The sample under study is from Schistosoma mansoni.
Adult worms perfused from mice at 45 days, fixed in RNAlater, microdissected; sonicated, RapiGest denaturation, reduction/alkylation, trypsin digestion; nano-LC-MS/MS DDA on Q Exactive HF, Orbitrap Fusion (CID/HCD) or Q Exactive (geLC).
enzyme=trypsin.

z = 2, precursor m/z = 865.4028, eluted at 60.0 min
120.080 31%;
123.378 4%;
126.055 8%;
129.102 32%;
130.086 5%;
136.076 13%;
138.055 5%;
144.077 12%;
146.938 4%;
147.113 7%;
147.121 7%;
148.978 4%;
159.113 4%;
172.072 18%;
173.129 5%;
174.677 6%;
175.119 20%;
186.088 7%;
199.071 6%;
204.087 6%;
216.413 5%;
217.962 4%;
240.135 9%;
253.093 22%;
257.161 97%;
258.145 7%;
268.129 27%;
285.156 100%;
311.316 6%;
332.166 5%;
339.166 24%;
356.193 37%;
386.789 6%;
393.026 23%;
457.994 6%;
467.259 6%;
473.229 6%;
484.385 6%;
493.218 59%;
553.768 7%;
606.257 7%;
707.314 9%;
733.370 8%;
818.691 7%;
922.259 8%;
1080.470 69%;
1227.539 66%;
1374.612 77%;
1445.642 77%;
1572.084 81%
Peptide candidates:
1. (cam)-NLAFFSTNAVDGTC(cam)R, probability 65%
Measured neutral mass: 1728.791 Da
Ions assigned: 120.080 is F immonium | 144.077 is a1+ | 172.072 is b1+ | 175.119 is y1+ | 186.088 is int(NA) | 257.161 is a2+ | 268.129 is b2-NH3+ | 285.156 is b2+ | 339.166 is b3-NH3+ | 356.193 is b3+ | 493.218 is y4+ | 707.314 is y6+ | 1080.470 is y10+ | 1227.539 is y11+ | 1374.612 is y12+ | 1445.642 is y13+